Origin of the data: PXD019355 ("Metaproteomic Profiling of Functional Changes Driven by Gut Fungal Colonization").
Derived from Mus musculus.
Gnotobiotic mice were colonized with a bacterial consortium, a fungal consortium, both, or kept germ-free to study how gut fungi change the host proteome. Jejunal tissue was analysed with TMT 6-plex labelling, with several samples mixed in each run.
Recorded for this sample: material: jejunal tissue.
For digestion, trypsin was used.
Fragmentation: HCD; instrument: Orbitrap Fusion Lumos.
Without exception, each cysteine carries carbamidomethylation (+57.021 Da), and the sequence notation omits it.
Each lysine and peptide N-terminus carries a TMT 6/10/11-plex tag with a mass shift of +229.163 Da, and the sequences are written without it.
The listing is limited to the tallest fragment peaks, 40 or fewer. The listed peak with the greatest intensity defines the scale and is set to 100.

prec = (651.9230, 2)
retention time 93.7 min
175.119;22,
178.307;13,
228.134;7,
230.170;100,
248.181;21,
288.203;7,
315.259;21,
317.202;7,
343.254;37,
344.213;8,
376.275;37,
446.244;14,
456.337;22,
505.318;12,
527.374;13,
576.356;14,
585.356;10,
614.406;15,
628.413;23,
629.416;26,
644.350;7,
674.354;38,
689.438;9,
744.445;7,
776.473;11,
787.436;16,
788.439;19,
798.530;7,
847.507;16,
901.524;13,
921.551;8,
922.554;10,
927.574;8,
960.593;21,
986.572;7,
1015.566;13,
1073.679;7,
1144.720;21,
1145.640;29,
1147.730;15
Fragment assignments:
230.170 whole tag
343.254 b1
376.275 y1
456.337 b2
960.593 y7
315.259 a1
847.507 y6
614.406 b4
576.356 y3
527.374 b3
505.318 y2
776.473 y5
689.438 y4
927.574 b7
798.530 b6
Peptide call: LLASLAEK
ID confidence: 99%
Modifications: only the fixed ones | Molecular formula: C54[13C]8H109N11[15N]2O16 | Monoisotopic mass: 1301.8324 Da | Cleavages seen: 7 of 7 | Organism: Mus musculus